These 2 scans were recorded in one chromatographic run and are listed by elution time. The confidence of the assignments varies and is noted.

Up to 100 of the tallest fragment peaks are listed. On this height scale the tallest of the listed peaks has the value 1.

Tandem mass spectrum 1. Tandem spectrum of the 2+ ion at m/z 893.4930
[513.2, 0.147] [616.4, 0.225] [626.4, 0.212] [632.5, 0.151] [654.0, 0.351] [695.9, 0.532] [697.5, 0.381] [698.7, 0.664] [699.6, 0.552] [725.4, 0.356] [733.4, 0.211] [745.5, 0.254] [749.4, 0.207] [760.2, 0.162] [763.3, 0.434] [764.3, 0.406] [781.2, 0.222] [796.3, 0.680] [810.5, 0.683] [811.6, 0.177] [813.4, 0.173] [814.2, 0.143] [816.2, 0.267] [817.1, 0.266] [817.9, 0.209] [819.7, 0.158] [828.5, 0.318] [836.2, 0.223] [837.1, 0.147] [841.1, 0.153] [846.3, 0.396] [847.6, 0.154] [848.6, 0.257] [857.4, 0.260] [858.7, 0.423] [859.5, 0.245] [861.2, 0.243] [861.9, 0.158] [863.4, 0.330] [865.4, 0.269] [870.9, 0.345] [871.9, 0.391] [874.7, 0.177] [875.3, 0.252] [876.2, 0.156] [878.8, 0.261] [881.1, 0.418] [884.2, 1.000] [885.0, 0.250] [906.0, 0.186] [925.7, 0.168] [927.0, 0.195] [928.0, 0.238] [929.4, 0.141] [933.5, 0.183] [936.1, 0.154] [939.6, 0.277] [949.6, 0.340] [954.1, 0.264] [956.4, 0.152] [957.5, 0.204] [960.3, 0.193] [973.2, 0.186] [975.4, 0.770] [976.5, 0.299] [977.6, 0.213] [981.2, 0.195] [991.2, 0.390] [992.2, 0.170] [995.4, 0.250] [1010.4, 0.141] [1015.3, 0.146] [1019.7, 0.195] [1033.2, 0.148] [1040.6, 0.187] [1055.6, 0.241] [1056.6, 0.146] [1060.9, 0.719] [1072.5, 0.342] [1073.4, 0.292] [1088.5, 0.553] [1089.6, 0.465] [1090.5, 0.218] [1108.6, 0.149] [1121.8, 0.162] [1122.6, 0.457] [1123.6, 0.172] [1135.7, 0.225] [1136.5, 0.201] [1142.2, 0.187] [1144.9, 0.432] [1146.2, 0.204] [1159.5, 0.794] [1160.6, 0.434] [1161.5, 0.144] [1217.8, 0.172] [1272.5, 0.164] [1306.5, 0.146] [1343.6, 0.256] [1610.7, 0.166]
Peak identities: 616.4 y5, 745.5 y6, 846.3 y7, 975.4 y8, 1088.5 y9, 1159.5 y10, 1272.5 y11, 1343.6 y12, 513.2 b5, 626.4 b6, 697.5 b7, 810.5 b8, 939.6 b9, 1040.6 b10, 1610.7 b15, 884.2 precursor-H2O++, 811.6 b8 M+1, 976.5 y8 M+1, 1089.6 y9 M+1, 1160.6 y10 M+1
Candidate peptides: {"LKAEALAIETEAELQR with an M+1 precursor": "99%"}
Protein match: Major vault protein (MVP, F6Q698); Precursor neutral mass: 1784.971 Da (M+1 peak); Residues the ladder does not order: L1-E4, A12-Q15

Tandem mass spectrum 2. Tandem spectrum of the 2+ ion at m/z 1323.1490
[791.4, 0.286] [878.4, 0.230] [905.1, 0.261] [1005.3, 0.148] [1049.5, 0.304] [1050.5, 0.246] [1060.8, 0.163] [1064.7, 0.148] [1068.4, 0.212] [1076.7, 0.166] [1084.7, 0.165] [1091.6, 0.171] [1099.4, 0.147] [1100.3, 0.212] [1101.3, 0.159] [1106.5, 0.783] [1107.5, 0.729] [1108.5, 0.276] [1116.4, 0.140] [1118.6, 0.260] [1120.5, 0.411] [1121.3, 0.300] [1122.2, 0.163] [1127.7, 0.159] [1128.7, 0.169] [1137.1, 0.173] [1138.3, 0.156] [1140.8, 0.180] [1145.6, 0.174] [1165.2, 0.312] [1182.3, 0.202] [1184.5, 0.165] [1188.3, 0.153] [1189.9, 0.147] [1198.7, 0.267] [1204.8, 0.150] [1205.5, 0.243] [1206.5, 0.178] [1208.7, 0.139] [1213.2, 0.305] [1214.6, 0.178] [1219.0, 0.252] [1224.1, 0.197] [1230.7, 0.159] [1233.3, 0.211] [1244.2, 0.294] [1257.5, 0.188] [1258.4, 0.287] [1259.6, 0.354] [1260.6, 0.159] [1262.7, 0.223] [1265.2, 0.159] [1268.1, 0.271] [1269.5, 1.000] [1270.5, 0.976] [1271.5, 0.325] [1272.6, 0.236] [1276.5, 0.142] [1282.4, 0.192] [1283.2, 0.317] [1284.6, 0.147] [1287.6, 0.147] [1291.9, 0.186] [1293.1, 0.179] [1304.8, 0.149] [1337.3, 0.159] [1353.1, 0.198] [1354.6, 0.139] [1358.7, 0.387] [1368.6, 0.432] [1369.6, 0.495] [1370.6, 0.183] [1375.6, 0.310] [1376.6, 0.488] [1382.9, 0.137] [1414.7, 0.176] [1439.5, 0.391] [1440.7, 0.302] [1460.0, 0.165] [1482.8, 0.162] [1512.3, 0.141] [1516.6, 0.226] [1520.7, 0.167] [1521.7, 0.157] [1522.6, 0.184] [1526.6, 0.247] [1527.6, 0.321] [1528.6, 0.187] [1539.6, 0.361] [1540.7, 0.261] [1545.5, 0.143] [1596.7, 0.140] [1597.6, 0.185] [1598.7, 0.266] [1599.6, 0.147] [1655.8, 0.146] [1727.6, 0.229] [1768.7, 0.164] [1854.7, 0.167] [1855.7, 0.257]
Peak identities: 791.4 y7, 878.4 y8, 1049.5 y10, 1106.5 y11, 1269.5 y12, 1368.6 y13, 1439.5 y14, 1526.6 y15, 1597.6 y16, 1854.7 y18, 1084.7 y21++, 1230.7 y23++, 1118.6 b10, 1205.5 b11, 1276.5 b12, 1375.6 b13, 1520.7 b14-H2O, 1050.5 y10 M+1, 1206.5 b11 M+1, 1270.5 y12 M+1
Candidate peptides: {"LAYEISLQEASAVYGGNSPASM[Oxidation]LTR with an M+1 precursor": "40%", "LAYEISLQEASAVYGGN[Deamidated]SPASM[Oxidation]LTR": "30%", "LAYEISLQ[Deamidated]EASAVYGGNSPASM[Oxidation]LTR": "25%", "LAYEISLQEASAVYGGNSP[Oxidation]ASMLTR with an M+1 precursor": "5%"}
Precursor neutral mass: 2644.283 Da (M+1 peak)

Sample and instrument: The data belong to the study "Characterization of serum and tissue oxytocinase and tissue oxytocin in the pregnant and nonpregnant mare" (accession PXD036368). organism=Equus caballus. Cleaved with trypsin. MS instrument: Orbitrap Fusion. Expect fragment mass errors of up to 0.5 m/z.